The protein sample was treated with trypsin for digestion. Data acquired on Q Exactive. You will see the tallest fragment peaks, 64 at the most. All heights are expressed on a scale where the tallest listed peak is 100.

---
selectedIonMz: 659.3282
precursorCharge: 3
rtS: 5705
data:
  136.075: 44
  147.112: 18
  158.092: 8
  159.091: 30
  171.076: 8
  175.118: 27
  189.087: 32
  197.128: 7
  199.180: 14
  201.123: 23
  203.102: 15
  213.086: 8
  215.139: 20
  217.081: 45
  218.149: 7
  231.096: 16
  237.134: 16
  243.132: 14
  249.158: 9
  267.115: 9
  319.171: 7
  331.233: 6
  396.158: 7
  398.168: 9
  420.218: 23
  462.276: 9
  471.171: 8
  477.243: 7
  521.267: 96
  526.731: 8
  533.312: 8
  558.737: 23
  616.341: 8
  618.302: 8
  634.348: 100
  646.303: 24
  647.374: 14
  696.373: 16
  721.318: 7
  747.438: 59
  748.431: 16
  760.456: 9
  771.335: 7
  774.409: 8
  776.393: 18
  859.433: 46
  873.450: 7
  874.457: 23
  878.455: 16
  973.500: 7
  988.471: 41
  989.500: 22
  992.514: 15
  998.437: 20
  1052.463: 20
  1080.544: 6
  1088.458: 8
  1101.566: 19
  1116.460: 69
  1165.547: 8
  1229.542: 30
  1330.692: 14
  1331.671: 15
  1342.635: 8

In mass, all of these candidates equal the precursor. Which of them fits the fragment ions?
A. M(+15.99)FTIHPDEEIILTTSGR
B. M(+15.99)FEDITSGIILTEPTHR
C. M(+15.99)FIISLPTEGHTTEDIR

A = M(+15.99)FTIHPDEEIILTTSGR.

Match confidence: confident, 99%
Annotated peaks:
158.092 y1-17
171.076 int(TS-18)
175.118 y1
189.087 int(TS)
197.128 int(TI-18)
203.102 int(TT)
213.086 int(PD)
215.139 int(TI)
243.132 int(EI)
267.115 a2
319.171 y3
396.158 b3
420.218 y4
471.171 int(PDEE)
521.267 y5
558.737 b9^2
616.341 y6-18
618.302 a5
634.348 y6
646.303 b5
747.438 y7
1052.463 b9-64
1101.566 y10-17
1116.460 b9
1165.547 b10-64
1229.542 b10
1330.692 y12
1342.635 b11